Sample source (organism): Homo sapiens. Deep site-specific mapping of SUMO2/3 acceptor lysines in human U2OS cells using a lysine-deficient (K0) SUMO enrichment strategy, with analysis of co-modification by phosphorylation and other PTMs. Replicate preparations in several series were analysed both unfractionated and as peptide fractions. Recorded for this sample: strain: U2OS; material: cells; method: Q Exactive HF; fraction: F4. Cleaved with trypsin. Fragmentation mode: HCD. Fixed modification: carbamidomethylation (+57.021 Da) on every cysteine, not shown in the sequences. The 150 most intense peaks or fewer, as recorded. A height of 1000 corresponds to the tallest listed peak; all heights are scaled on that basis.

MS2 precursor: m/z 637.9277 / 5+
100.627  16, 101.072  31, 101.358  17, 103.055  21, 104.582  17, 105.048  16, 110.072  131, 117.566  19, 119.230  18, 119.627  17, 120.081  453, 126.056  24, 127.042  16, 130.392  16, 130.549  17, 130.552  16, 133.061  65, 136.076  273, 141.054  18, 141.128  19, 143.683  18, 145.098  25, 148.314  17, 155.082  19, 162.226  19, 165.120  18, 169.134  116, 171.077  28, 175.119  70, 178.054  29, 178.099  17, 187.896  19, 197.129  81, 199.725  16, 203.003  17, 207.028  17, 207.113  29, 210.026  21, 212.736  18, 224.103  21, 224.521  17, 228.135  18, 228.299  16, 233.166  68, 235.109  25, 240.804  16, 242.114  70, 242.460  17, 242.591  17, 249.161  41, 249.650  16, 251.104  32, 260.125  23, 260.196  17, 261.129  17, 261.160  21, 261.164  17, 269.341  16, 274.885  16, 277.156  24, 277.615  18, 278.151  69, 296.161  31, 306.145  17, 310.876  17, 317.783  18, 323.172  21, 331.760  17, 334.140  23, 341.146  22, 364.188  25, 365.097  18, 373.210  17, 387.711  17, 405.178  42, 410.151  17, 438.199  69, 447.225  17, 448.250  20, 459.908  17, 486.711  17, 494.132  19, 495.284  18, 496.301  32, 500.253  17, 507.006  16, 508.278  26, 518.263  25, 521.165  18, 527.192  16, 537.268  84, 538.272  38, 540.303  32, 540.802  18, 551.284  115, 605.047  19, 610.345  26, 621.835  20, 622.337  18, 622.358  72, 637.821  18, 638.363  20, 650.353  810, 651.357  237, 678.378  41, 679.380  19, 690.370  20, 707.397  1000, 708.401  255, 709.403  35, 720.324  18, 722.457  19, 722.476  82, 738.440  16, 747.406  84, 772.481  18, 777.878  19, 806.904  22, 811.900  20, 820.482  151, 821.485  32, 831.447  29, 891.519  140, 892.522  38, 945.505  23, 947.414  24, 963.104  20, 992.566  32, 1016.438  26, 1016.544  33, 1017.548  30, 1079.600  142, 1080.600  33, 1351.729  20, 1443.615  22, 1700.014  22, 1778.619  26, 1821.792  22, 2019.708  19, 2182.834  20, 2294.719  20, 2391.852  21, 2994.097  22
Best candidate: VPPQDLPPTATSSSM(ox)ASFLYSTALPNHAIR
Posterior probability: 99%
Modifications: oxidation on M15
Chemical formula: C141H221N37O45S
Precursor mass error: +5.0 ppm
Backbone bonds with an ion: 16 of 29
Assignments:
m/z 707.397: y6
m/z 650.353: b6
m/z 120.081: F immonium
m/z 136.076: Y immonium
m/z 708.401: y6 13C
m/z 651.357: b6 13C
m/z 820.482: y7
m/z 1079.600: y10
m/z 891.519: y8
m/z 110.072: H immonium
m/z 169.134: a2
m/z 551.284: internal PPQDL
m/z 747.406: b7
m/z 537.268: b5
m/z 197.129: b2
m/z 622.358: a6
m/z 242.114: internal ATS-H2O
m/z 175.119: y1
m/z 438.199: internal PPQD
m/z 278.151: internal PPT-H2O
m/z 233.166: internal FL-CO
m/z 249.161: internal LY-CO
m/z 678.378: y12++
m/z 538.272: b5 13C
m/z 892.522: y8 13C
m/z 709.403: y6 13C2
m/z 1016.544: b10
m/z 1080.600: y10 13C
m/z 992.566: y9
m/z 540.303: y10++
m/z 821.485: y7 13C
m/z 496.301: y4
m/z 251.104: internal YS
m/z 296.161: internal PPT
m/z 101.072: Q immonium
m/z 1017.548: b10 13C
m/z 207.113: internal SF-CO
m/z 610.345: y5
m/z 364.188: internal LYS
m/z 235.109: internal SF
m/z 277.156: internal LY
m/z 260.125: internal ATS
m/z 945.505: b9
m/z 341.146: internal PQD
m/z 261.160: internal FL
m/z 323.172: internal PPQ
m/z 621.835: y11++
m/z 690.370: y6-NH3
m/z 540.802: y10++ 13C
m/z 622.337: y11++ 13C
m/z 306.145: internal ASF
m/z 373.210: internal STAL